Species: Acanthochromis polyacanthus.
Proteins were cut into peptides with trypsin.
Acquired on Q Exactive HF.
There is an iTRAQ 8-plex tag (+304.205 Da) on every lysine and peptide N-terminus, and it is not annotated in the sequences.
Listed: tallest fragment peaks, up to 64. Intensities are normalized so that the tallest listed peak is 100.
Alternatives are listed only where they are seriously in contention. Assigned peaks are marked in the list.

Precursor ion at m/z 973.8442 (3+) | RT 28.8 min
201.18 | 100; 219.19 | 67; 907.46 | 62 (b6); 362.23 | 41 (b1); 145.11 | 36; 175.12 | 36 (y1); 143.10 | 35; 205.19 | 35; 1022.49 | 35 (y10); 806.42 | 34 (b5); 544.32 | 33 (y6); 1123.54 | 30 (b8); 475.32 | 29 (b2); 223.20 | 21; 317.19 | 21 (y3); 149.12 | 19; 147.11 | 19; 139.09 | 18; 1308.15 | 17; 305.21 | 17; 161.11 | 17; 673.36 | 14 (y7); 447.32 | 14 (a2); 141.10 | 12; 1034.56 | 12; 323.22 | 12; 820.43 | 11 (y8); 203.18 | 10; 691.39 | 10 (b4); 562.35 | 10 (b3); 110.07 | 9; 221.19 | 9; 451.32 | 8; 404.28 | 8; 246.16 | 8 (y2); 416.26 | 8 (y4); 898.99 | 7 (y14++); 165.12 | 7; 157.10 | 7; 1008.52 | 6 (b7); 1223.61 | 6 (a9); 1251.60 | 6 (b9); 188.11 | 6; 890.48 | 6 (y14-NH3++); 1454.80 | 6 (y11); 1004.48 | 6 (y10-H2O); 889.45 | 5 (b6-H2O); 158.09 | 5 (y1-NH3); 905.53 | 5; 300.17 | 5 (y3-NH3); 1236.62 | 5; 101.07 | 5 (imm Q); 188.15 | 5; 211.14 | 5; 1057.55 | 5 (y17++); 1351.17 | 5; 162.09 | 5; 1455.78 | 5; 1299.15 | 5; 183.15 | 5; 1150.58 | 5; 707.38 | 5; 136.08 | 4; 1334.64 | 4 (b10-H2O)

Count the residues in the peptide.
The peptide is 22 residues long.

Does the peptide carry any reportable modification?
Nope.

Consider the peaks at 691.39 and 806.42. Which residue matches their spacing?
Between the peaks lies a gap of 115.03, matching aspartate (D), for which the residue mass is 115.03.

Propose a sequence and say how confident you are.
GLSEDTTDQTLKDSFEGAVAAR (99%)

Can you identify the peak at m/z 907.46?
Peak m/z 907.46 -> b6: the first 6 residues (GLSEDT), charge 1+.